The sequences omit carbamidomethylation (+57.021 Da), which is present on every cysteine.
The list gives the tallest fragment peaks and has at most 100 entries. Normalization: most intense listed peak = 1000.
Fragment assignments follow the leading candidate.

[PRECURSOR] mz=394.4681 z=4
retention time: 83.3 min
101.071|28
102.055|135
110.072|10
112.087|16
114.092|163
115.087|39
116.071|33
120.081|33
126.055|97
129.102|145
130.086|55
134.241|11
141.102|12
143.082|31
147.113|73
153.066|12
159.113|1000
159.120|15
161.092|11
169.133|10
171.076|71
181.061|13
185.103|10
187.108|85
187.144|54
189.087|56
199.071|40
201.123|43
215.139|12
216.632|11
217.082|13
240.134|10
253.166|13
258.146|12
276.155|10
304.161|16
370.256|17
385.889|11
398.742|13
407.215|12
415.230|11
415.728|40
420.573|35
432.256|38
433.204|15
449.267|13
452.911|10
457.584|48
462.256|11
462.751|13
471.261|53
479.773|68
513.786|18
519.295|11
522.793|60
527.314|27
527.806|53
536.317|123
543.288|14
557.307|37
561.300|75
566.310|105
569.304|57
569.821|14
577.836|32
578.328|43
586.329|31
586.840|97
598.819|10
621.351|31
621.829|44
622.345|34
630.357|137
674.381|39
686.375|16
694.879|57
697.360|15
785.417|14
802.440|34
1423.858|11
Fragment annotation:
mz,ion
101.07,Q immonium
102.06,E immonium
112.09,R-NH3 immonium
129.10,y1-H2O
130.09,y1-NH3
147.11,y1
159.11,a2
161.09,ST-CO internal
171.08,ST-H2O internal
187.11,b2
187.14,TL-CO internal
189.09,ST internal
199.07,ES-H2O internal
215.14,TL internal
216.63,y3^2
217.08,ES internal
258.15,y2-H2O
276.16,y2
415.23,y3-NH3
420.57,y10^3
432.26,y3
471.26,y7-NH3^2
479.77,y7^2
527.31,y8-H2O^2
527.81,y8-NH3^2
536.32,y8^2
543.29,y4-H2O
561.30,y4
577.84,y9-H2O^2
578.33,y9-NH3^2
586.84,y9^2
621.35,y10-H2O^2
630.36,y10^2
674.38,y5
694.88,y11^2
785.42,y6-NH3
802.44,y6
Best candidate: SVESTLRQLEREK
Conf.: very high
Molecular formula: C65H115N21O24 | Theoretical neutral mass: 1573.8424 Da | Precursor mass error: +0.6 ppm | Explained intensity: 69% | Organism: Mus musculus

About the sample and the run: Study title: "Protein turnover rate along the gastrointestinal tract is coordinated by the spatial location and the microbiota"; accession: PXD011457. Sample source (organism): Mus musculus. Epithelial cells were lysed in boiling SDS buffer, digested with LysC by FASP and fractionated by SAX into pH fractions. Mucus samples were prepared by FASP with guanidinium chloride. Analysis was by nanoLC-MS/MS on a Q Exactive. Fragment ions were generated by HCD.